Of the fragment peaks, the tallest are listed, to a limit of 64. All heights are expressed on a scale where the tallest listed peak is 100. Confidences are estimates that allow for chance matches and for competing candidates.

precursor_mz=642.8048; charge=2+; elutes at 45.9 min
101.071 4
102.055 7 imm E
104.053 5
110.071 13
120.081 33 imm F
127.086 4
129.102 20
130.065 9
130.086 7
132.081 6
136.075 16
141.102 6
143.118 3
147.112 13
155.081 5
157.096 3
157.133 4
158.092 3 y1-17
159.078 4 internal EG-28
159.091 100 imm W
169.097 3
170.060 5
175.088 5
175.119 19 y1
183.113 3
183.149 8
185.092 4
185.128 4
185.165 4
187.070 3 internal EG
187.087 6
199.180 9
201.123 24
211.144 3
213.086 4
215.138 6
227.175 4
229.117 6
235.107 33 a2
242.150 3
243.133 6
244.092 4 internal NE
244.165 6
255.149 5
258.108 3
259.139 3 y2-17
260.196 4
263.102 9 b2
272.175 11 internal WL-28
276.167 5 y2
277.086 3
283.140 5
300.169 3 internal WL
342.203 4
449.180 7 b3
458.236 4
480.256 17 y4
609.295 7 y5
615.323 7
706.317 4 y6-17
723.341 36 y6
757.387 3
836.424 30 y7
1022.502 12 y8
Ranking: {"DFWLNEGFTR": "99%"}
Mods: none | Chemical formula: C60H81N15O17 | Monoisotopic mass: 1283.5935 Da | Intensity explained: 57% | Cleavages seen: 7 of 9 | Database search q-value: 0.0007 | Protein: Peptidase M1 leukotriene A4 hydrolase/aminopeptidase C-terminal domain-containing protein (PCOR1329_LOCUS67969, A0ABN9WJI1) | Location: 331-340 | Precursor neutral mass: 1283.595 Da | Residues the ladder does not order: D1-F2, G7-F8

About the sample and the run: Derived from Prorocentrum donghaiense. The sample: material: cells (field phytoplankton); setting: coastal sea, dinoflagellate bloom area; extract: tryptic peptides, high-pH reversed-phase fraction. The proteins had been digested by trypsin. These are HCD spectra acquired on Q Exactive HF.